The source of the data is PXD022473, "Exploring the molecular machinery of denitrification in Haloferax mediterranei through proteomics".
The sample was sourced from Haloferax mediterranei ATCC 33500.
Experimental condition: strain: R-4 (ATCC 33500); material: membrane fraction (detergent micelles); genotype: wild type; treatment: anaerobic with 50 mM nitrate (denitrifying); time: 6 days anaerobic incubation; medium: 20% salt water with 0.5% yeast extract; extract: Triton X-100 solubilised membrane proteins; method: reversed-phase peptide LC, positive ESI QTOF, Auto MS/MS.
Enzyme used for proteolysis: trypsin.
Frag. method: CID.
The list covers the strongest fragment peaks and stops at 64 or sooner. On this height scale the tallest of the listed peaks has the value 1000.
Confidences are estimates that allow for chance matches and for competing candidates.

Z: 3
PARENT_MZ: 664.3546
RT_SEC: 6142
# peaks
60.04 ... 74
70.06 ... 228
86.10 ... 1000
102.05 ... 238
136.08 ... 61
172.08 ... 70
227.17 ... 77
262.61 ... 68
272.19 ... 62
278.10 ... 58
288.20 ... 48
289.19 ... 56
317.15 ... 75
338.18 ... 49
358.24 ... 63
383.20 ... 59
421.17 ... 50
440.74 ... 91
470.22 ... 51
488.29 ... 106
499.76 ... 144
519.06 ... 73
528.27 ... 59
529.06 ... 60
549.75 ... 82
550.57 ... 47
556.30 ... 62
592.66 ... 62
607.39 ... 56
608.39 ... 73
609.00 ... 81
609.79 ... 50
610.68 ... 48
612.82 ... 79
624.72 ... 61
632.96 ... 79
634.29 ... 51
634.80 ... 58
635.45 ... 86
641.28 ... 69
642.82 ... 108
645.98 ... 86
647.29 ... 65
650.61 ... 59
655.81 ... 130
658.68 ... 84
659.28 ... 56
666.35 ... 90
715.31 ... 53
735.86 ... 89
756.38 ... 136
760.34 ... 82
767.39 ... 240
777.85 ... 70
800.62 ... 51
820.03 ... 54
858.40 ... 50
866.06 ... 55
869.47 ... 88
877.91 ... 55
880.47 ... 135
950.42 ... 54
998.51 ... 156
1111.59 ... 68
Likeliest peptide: RLEELDIEILTGDFISK (confidence 90%)
Molecular formula: C89H147N21O30; Matched intensity: 46%; Bond coverage: 7 of 16; Taxon: Haloferax mediterranei; Precursor neutral mass: 1990.042 Da; Order taken from the database: R1-E4, L5-D6, G12-K17
Identified fragments: 666.35: y(6)+, 767.39: y(7)+, 880.47: y(8)+, 440.74: y(8)++, 528.27: b(4)+, 756.38: b(6)+, 869.47: b(7)+, 998.51: b(8)+, 499.76: b(8)++, 1111.59: b(9)+, 556.30: b(9)++, 488.29: y(9)-H2O++, 658.68: precursor-NH3+++, 421.17: internal-TGDF, 60.04: imm S, 86.10: imm L/I, 102.05: imm E